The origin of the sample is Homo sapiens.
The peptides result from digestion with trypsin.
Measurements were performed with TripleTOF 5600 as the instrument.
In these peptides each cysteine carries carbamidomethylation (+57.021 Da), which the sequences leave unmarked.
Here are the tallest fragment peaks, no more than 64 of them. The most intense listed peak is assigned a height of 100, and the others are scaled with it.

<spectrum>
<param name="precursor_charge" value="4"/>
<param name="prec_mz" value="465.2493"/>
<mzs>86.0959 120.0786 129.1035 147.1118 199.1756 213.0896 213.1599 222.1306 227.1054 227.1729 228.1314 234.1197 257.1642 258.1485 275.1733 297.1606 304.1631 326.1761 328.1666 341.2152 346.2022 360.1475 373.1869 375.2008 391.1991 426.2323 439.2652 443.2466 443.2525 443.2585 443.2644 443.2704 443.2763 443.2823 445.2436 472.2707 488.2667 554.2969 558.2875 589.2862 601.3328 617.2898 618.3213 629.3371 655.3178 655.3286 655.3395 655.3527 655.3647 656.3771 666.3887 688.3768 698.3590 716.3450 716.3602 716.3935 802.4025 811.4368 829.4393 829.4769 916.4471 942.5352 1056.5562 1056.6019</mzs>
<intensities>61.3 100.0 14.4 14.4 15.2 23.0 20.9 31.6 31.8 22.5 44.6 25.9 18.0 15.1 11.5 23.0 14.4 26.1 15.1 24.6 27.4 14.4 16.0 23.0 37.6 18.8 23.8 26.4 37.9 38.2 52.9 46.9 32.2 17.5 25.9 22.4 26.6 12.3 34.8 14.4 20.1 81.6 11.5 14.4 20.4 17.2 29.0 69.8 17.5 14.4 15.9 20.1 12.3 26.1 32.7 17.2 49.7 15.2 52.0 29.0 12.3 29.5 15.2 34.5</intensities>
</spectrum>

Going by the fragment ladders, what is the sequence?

For the precursor at m/z 465.2493 in charge state 4+, the neutral mass is 1856.968 Da.

Reading from the C-terminal end, the y series starts at water plus a proton (19.018):
y1 147.1118: +128.0940 = K
y2 275.1733: +128.0615 = Q
y3 346.2022: +71.0289 = A
y4 443.2585: +97.0563 = P
y5 558.2875: +115.0290 = D
y6 655.3395: +97.0520 = P
y7 802.4025: +147.0630 = F
y8 916.4471: +114.0446 = N
MH+ - last y ion: 941.53 = unidentified residues

Stepping through the b ions from the N-terminus, beginning from a proton (1.007):
b? 391.1991: +390.1918 = unidentified residues
b? 617.2898: +226.0907 = a gap that could be E + P
b? 716.3602: +99.0704 = V
b? 829.4393: +113.0791 = L/I
b? 942.5352: +113.0959 = L/I

That gives <390.1918><226.0907>VLLNFPDPAQK; these steps do not settle the rest. L = Leu or Ile.

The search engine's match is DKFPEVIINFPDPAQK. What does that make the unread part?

390.1918 Da is DKF, whose residues add up to 390.190.
226.0907 Da is PE, whose residues add up to 226.095.
Peptide mass: 1856.967 Da (calculated).

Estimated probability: 0.99
Interpreted peaks:
86.0959  imm L/I
120.0786  imm F
147.1118  y1+
213.1599  int. VI
222.1306  y4++
227.1054  b2-NH3+
227.1729  int. II
228.1314  int. IN
258.1485  y2-NH3+
275.1733  y2+
328.1666  y6++
341.2152  int. IIN
346.2022  y3+
373.1869  b3-H2O+
375.2008  int. INF
391.1991  b3+
426.2323  y4-NH3+
443.2585  y4+
558.2875  y5+
617.2898  b5+
655.3395  y6+
698.3590  b6-H2O+
716.3602  b6+
802.4025  y7+
811.4368  b7-H2O+
829.4393  b7+
916.4471  y8+
942.5352  b8+
1056.5562  b9+